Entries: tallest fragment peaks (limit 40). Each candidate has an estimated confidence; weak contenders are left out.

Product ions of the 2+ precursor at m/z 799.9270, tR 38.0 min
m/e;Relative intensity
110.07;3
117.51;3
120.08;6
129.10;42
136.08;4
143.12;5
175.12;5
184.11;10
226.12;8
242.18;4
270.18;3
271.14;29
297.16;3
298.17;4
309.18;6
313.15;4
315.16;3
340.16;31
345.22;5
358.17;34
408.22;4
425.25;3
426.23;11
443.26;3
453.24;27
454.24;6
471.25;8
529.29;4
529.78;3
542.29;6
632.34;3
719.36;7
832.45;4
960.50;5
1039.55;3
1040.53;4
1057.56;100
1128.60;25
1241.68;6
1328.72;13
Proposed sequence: [+57.0215]-VNSLAPGAISGTEGLR
Confidence: 70%
Peak assignments: 129.10 = a1, 175.12 = y1, 226.12 = internal APG, 271.14 = b2, 297.16 = internal APGA, 315.16 = internal NSL, 340.16 = b3-H2O, 345.22 = y3, 358.17 = b3, 426.23 = internal PGAIS, 443.26 = a4, 453.24 = b4-H2O, 471.25 = b4, 529.29 = y11^2, 542.29 = b5, 632.34 = y6, 719.36 = y7, 832.45 = y8, 960.50 = y10, 1039.55 = y11-H2O, 1040.53 = y11-NH3, 1057.56 = y11, 1128.60 = y12, 1241.68 = y13, 1328.72 = y14

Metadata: The sample: material: liver. Proteins were digested with trypsin. The fragmentation method was HCD.